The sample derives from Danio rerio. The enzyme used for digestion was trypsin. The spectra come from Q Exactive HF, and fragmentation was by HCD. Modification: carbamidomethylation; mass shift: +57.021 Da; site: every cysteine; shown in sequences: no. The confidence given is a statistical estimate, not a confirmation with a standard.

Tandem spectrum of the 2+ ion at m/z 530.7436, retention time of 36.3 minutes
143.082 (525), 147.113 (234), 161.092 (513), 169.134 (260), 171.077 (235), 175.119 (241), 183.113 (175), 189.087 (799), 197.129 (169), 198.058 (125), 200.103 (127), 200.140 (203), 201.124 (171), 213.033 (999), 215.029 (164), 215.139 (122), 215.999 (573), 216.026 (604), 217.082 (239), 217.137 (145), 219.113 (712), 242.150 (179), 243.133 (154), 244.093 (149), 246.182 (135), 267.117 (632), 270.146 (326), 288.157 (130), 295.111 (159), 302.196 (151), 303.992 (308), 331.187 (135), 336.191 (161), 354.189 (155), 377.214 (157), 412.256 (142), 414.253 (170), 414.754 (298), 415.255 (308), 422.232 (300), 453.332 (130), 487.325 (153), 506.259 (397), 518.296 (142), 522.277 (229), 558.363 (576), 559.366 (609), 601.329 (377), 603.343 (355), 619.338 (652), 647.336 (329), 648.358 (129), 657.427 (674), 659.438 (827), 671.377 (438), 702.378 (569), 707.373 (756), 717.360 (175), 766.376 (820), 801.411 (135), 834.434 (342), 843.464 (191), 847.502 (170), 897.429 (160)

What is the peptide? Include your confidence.
YMM(ox)LETTR
Confidence: 0.99

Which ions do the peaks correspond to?
175.12: y1, 377.21: y3, 506.26: y4, 619.34: y5, 766.38: y6, 295.11: b2, 601.33: y5-18, 702.38: y6-64, 267.12: a2